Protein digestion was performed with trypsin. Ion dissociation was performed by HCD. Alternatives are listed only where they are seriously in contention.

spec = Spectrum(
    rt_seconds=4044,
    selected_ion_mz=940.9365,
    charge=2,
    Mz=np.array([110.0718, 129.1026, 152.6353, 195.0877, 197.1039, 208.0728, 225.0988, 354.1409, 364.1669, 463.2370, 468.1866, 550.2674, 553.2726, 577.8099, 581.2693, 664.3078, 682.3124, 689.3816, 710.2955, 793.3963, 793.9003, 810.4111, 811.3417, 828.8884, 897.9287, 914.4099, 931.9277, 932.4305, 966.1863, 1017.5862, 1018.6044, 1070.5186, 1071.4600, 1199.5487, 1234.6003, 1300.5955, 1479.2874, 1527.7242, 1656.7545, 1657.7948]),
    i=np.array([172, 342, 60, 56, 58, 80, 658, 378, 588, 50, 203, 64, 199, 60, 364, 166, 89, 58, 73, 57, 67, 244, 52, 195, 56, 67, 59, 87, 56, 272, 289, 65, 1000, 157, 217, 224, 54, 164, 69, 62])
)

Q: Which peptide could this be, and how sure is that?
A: SHEGGITKPYTC(cam)SVC(cam)GK
Probability: 0.99

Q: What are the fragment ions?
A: [(110.07, "Imm-H"), (129.10, "y1-H2O"), (197.10, "a2"), (225.10, "b2"), (354.14, "b3"), (364.17, "y3"), (463.24, "y4"), (468.19, "b5"), (550.27, "y5"), (553.27, "a6"), (581.27, "b6"), (664.31, "b7-H2O"), (682.31, "b7"), (710.30, "y6"), (793.40, "b8-NH3"), (810.41, "b8"), (811.34, "y7"), (828.89, "y15(2+)"), (931.93, "precursor-H2O(2+)"), (932.43, "precursor-NH3(2+)"), (1070.52, "b10"), (1071.46, "y9"), (1199.55, "y10"), (1300.60, "y11"), (1527.72, "y14"), (1656.75, "y15")]

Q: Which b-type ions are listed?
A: b2, b3, b5, b6, b7, b8 and b10.

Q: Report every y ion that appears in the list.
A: y3, y4, y5, y6, y7, y9, y10, y11, y14 and y15.

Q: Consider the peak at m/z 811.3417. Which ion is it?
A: The ion y7 accounts for m/z 811.3417: the last 7 residues (TCSVCGK), charge 1+.